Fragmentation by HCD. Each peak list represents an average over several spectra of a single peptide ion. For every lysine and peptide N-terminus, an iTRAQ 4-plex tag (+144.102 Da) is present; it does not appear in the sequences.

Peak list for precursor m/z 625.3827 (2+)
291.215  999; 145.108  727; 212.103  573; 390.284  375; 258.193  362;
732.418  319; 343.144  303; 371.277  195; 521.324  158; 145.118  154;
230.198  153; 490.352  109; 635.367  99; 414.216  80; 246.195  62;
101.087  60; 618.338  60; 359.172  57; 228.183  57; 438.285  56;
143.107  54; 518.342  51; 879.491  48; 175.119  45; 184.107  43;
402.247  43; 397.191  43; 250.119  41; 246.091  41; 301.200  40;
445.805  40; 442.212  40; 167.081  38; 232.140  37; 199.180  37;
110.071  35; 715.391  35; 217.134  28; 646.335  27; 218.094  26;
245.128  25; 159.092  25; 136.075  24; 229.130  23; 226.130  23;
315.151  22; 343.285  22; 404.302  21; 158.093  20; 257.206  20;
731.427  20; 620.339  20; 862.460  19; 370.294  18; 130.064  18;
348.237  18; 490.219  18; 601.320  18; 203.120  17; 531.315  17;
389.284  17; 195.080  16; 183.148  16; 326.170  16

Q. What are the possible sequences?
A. ILFPNMVK, confident, 99%

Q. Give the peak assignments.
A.
  291.215 y1
  390.284 y2
  521.324 y3
  635.367 y4
  732.418 y5
  879.491 y6
  258.193 b1
  371.277 b2
  518.342 b3
  618.338 y4-NH3
  715.391 y5-NH3
  862.460 y6-NH3
  230.198 a1
  343.285 a2
  490.352 a3
  184.107 internal PN-CO
  212.103 internal PN
  217.134 internal FP-CO
  218.094 internal NM-CO
  245.128 internal FP
  246.091 internal NM
  343.144 internal PNM
  359.172 internal FPN
  442.212 internal PNMV
  490.219 internal FPNM
  145.108 intact tag

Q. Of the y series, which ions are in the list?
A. y1, y2, y3, y4, y5 and y6.

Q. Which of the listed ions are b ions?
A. b1, b2 and b3.

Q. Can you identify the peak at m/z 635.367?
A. The signal at m/z 635.367 is annotated y4: the last 4 residues (NMVK), charge 1+.